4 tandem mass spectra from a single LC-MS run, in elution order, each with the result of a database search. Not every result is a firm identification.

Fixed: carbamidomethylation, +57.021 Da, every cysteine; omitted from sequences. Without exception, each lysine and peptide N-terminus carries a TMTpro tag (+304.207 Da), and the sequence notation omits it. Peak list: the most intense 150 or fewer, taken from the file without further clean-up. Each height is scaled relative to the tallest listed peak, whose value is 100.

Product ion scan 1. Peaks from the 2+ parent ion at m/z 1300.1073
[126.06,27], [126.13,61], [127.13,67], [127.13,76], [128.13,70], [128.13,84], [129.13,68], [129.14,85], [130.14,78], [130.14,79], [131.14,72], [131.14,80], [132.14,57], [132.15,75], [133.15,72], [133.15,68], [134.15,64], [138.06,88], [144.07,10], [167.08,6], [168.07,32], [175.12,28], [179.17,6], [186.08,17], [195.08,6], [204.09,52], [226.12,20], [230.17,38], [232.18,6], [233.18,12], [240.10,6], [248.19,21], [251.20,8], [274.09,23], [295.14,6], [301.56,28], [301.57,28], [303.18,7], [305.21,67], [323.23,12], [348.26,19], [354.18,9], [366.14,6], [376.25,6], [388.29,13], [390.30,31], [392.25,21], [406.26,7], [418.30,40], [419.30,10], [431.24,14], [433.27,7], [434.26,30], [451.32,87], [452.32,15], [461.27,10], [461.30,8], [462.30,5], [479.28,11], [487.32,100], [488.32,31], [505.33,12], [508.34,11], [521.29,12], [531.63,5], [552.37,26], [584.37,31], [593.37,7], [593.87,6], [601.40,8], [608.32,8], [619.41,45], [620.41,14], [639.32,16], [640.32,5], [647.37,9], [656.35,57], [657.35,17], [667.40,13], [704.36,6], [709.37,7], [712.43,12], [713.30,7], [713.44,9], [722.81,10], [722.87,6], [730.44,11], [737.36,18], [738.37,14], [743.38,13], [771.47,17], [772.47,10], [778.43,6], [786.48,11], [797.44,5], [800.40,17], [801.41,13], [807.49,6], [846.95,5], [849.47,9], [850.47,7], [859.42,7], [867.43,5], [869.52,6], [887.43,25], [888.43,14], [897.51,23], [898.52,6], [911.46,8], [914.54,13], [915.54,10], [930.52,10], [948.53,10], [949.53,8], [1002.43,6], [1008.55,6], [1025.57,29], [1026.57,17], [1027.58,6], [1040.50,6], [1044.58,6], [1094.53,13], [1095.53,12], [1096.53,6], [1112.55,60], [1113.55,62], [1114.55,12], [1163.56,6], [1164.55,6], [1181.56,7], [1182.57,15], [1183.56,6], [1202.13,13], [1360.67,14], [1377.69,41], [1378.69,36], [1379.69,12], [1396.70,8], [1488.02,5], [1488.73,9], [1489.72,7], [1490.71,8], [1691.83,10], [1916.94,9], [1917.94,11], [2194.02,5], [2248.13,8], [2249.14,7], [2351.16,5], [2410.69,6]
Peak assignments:
m/z 175.12: y1 +R
m/z 303.18: y2 +Q
m/z 431.24: y3 +Q
m/z 656.35: y5 +PQ
m/z 743.38: y6 +S
m/z 800.40: y7 +G
m/z 887.43: y8 +S
m/z 1112.55: y10 +PQ
m/z 418.30: b1 +L
m/z 867.43: b5
m/z 639.32: y5-NH3
m/z 1094.53: y10-H2O
m/z 1181.56: y11-H3PO4
m/z 1377.69: y13-H3PO4
m/z 487.32: b2-H3PO4
m/z 584.37: b3-H3PO4
m/z 712.43: b4-H3PO4
m/z 897.51: b6-H3PO4
m/z 1025.57: b7-H3PO4
m/z 390.30: a1
m/z 354.18: int(QQP)
m/z 305.21: whole tag
m/z 126.13: reporter ion
m/z 127.13: reporter ion
m/z 127.13: reporter ion
m/z 128.13: reporter ion
m/z 128.13: reporter ion
m/z 129.13: reporter ion
m/z 129.14: reporter ion
m/z 130.14: reporter ion
m/z 130.14: reporter ion
m/z 131.14: reporter ion
m/z 131.14: reporter ion
m/z 132.14: reporter ion
m/z 132.15: reporter ion
m/z 133.15: reporter ion
m/z 133.15: reporter ion
m/z 134.15: reporter ion
m/z 419.30: b1 isotope
m/z 488.32: b2-H3PO4 isotope
m/z 640.32: y5-NH3 isotope
m/z 657.35: y5 isotope
m/z 713.44: b4-H3PO4 isotope
m/z 801.41: y7 isotope
m/z 888.43: y8 isotope
m/z 898.52: b6-H3PO4 isotope
m/z 1026.57: b7-H3PO4 isotope
m/z 1027.58: b7-H3PO4 2nd isotope
m/z 1095.53: y10-H2O isotope
m/z 1096.53: y10-H2O 2nd isotope
m/z 1113.55: y10 isotope
m/z 1114.55: y10 2nd isotope
m/z 1182.57: y11-H3PO4 isotope
m/z 1183.56: y11-H3PO4 2nd isotope
m/z 1378.69: y13-H3PO4 isotope
m/z 1379.69: y13-H3PO4 2nd isotope
Candidates, best first:
1) LS(+79.97)PQGQQPVS(+79.97)PQSGSPQQQR via the M+1 peak 0.99

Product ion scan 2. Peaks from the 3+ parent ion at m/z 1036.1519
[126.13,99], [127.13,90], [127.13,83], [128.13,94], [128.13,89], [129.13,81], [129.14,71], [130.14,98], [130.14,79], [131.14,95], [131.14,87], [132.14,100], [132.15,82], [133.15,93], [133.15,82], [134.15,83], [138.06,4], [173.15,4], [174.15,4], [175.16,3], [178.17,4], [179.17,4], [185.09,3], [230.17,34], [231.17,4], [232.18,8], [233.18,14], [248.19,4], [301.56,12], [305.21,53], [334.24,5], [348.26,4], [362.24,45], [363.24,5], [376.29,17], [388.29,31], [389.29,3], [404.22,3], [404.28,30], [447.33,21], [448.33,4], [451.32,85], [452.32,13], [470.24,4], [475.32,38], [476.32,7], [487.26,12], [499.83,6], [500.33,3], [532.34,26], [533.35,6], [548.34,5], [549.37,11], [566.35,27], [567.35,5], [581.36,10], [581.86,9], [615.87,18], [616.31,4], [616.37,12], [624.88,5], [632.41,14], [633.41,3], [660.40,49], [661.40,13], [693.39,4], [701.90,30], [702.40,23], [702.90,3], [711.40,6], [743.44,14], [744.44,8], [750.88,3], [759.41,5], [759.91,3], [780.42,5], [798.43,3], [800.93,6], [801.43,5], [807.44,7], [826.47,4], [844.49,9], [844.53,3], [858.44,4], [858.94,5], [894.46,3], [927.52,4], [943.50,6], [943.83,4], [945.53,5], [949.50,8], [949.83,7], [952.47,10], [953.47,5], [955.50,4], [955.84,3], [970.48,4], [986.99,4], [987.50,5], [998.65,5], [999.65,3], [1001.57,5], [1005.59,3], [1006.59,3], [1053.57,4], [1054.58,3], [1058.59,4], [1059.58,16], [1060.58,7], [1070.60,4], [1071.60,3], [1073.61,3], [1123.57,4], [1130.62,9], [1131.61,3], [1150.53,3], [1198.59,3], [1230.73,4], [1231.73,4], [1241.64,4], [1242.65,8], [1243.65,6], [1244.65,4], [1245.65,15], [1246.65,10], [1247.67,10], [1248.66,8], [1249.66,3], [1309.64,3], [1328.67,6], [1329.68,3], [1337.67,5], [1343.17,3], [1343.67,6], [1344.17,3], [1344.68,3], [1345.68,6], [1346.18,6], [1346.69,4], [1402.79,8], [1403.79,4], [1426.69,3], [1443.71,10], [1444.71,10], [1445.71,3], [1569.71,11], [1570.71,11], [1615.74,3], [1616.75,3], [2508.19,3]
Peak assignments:
m/z 451.32: y1 +K
m/z 566.35: y2 +D
m/z 998.65: y3 +K
m/z 499.83: y3(2+)
m/z 581.36: y4(2+) +Y
m/z 750.88: y7(2+) +GDS(+79.97)
m/z 362.24: b1 +G
m/z 475.32: b2 +L
m/z 532.34: b3 +G
m/z 660.40: b4 +Q
m/z 807.44: b5 +M(+15.99)
m/z 1123.57: b8 +TTN
m/z 1309.64: b10 +AD
m/z 548.34: y2-H2O
m/z 1230.73: y5-H3PO4
m/z 615.87: y5-H3PO4(2+)
m/z 1402.79: y7-H3PO4
m/z 701.90: y7-H3PO4(2+)
m/z 759.41: y8-H3PO4(2+)
m/z 743.44: b5-CH4SO
m/z 844.49: b6-CH4SO
m/z 945.53: b7-CH4SO
m/z 1059.58: b8-CH4SO
m/z 1130.62: b9-CH4SO
m/z 1245.65: b10-CH4SO
m/z 334.24: a1
m/z 447.33: a2
m/z 632.41: a4
m/z 711.40: int(YKD)
m/z 305.21: whole tag
m/z 126.13: reporter ion
m/z 127.13: reporter ion
m/z 127.13: reporter ion
m/z 128.13: reporter ion
m/z 128.13: reporter ion
m/z 129.13: reporter ion
m/z 129.14: reporter ion
m/z 130.14: reporter ion
m/z 130.14: reporter ion
m/z 131.14: reporter ion
m/z 131.14: reporter ion
m/z 132.14: reporter ion
m/z 132.15: reporter ion
m/z 133.15: reporter ion
m/z 133.15: reporter ion
m/z 134.15: reporter ion
m/z 363.24: b1 isotope
m/z 448.33: a2 isotope
m/z 452.32: y1 isotope
m/z 476.32: b2 isotope
m/z 500.33: y3(2+) isotope
m/z 533.35: b3 isotope
m/z 567.35: y2 isotope
m/z 581.86: y4(2+) isotope
m/z 616.37: y5-H3PO4(2+) isotope
m/z 633.41: a4 isotope
m/z 661.40: b4 isotope
m/z 702.40: y7-H3PO4(2+) isotope
m/z 702.90: y7-H3PO4(2+) 2nd isotope
m/z 744.44: b5-CH4SO isotope
m/z 759.91: y8-H3PO4(2+) isotope
m/z 999.65: y3 isotope
m/z 1060.58: b8-CH4SO isotope
m/z 1131.61: b9-CH4SO isotope
m/z 1231.73: y5-H3PO4 isotope
m/z 1246.65: b10-CH4SO isotope
m/z 1247.67: b10-CH4SO 2nd isotope
m/z 1248.66: b10-CH4SO 3rd isotope
m/z 1403.79: y7-H3PO4 isotope
Candidates, best first:
1) GLGQM(+15.99)TTNADT(+79.97)DGDS(+79.97)YKDK via the M+1 peak 0.85
2) GLGQM(+15.99)T(+79.97)TNADTDGDS(+79.97)YKDK via the M+1 peak 0.05
3) GLGQM(+15.99)TT(+79.97)NADTDGDS(+79.97)YKDK via the M+1 peak 0.05
The peaks do not settle the modification site.

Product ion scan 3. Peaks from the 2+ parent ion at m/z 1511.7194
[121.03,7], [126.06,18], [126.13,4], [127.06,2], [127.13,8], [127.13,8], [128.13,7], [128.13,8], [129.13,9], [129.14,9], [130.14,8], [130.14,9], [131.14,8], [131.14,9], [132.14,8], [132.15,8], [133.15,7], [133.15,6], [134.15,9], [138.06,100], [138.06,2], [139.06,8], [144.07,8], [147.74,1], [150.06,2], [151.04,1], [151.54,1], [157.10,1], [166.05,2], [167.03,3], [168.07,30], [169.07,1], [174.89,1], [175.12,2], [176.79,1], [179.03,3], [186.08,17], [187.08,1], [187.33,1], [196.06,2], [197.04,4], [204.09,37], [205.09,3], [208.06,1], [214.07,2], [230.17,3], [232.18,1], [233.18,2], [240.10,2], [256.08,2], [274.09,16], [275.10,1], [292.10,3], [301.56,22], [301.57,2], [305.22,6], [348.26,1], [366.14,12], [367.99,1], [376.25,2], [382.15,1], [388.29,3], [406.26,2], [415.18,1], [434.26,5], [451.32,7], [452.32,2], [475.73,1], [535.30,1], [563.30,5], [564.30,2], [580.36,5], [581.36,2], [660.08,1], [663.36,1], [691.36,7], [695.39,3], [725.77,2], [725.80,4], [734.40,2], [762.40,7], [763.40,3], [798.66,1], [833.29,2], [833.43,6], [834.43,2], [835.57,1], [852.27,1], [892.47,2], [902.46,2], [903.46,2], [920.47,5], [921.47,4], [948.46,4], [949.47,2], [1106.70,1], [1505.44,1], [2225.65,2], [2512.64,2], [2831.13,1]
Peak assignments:
m/z 451.32: y1 +K
m/z 580.36: y2 +E
m/z 695.39: y3 +D
m/z 434.26: b1 +E
m/z 563.30: b2 +E
m/z 691.36: b3 +Q
m/z 762.40: b4 +A
m/z 833.43: b5 +A
m/z 920.47: b6 +S
m/z 902.46: b6-H2O
m/z 406.26: a1
m/z 535.30: a2
m/z 663.36: a3
m/z 734.40: a4
m/z 892.47: a6
m/z 305.22: whole tag
m/z 126.13: reporter ion
m/z 127.13: reporter ion
m/z 127.13: reporter ion
m/z 128.13: reporter ion
m/z 128.13: reporter ion
m/z 129.13: reporter ion
m/z 129.14: reporter ion
m/z 130.14: reporter ion
m/z 130.14: reporter ion
m/z 131.14: reporter ion
m/z 131.14: reporter ion
m/z 132.14: reporter ion
m/z 132.15: reporter ion
m/z 133.15: reporter ion
m/z 133.15: reporter ion
m/z 134.15: reporter ion
m/z 452.32: y1 isotope
m/z 564.30: b2 isotope
m/z 581.36: y2 isotope
m/z 763.40: b4 isotope
m/z 834.43: b5 isotope
m/z 903.46: b6-H2O isotope
m/z 921.47: b6 isotope
Candidates, best first:
1) EEQAASPVAEDVGDVGVSS(+79.97)DDEK via the M+1 peak 0.50
2) EEQAASPVAEDVGDVGVS(+79.97)SDDEK via the M+1 peak 0.35
The peaks do not settle the modification site.

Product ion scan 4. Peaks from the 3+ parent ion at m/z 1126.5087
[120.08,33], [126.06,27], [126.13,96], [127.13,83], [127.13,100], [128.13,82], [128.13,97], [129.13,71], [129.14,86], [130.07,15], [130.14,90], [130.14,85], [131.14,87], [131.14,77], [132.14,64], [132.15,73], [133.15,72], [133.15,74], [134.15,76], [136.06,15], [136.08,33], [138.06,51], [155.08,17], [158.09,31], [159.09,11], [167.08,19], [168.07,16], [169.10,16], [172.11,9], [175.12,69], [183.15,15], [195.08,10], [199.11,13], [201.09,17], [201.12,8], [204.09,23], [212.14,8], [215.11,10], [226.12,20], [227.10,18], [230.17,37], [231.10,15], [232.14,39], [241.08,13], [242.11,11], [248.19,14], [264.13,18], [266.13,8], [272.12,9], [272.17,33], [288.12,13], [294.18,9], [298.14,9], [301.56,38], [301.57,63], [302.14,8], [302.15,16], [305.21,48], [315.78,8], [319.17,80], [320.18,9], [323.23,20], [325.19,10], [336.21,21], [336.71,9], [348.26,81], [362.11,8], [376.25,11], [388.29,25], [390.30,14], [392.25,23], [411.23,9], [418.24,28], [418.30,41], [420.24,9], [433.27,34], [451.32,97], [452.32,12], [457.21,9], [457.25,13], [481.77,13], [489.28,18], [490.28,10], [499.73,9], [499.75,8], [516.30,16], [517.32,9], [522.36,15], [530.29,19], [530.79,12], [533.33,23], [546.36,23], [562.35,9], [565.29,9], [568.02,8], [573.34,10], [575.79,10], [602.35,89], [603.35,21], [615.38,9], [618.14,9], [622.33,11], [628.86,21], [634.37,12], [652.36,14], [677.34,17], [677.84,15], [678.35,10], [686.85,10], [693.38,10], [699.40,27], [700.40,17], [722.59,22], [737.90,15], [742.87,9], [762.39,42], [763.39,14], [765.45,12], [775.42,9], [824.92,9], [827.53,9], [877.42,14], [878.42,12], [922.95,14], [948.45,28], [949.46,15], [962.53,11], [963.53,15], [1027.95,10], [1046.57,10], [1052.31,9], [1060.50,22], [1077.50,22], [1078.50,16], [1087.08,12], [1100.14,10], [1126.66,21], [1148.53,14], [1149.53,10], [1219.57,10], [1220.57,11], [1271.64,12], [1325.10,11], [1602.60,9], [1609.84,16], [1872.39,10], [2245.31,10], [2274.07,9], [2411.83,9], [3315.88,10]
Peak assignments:
m/z 175.12: y1 +R
m/z 232.14: y2 +G
m/z 319.17: y3 +S
m/z 418.24: y4 +V
m/z 489.28: y5 +A
m/z 762.39: y7 +SW
m/z 877.42: y8 +D
m/z 948.45: y9 +A
m/z 1077.50: y10 +E
m/z 1148.53: y11 +A
m/z 1219.57: y12 +A
m/z 418.30: b1 +L
m/z 533.33: b2 +D
m/z 158.09: y1-NH3
m/z 215.11: y2-NH3
m/z 302.15: y3-NH3
m/z 602.35: b3-H3PO4
m/z 699.40: b4-H3PO4
m/z 1060.50: b7-H3PO4
m/z 390.30: a1
m/z 272.12: int(EAA)
m/z 288.12: int(EAS)
m/z 302.14: int(TEA)
m/z 362.11: int(S(+79.97)PP)
m/z 159.09: immonium W
m/z 305.21: whole tag
m/z 126.13: reporter ion
m/z 127.13: reporter ion
m/z 127.13: reporter ion
m/z 128.13: reporter ion
m/z 128.13: reporter ion
m/z 129.13: reporter ion
m/z 129.14: reporter ion
m/z 130.14: reporter ion
m/z 130.14: reporter ion
m/z 131.14: reporter ion
m/z 131.14: reporter ion
m/z 132.14: reporter ion
m/z 132.15: reporter ion
m/z 133.15: reporter ion
m/z 133.15: reporter ion
m/z 134.15: reporter ion
m/z 320.18: y3 isotope
m/z 490.28: y5 isotope
m/z 603.35: b3-H3PO4 isotope
m/z 700.40: b4-H3PO4 isotope
m/z 763.39: y7 isotope
m/z 878.42: y8 isotope
m/z 949.46: y9 isotope
m/z 1078.50: y10 isotope
m/z 1149.53: y11 isotope
m/z 1220.57: y12 isotope
Candidates, best first:
1) LDS(+79.97)PPPS(+79.97)PITEASEAAEAAEADSWAVSGR via the M+2 peak 0.95

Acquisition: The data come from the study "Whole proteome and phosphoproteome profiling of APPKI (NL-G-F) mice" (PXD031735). Sample from Mus musculus. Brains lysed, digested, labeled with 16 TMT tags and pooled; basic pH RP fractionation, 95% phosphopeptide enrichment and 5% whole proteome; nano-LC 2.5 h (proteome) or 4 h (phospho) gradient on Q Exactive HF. enzyme=trypsin. Precursors were fragmented using HCD; instrument: Q Exactive HF.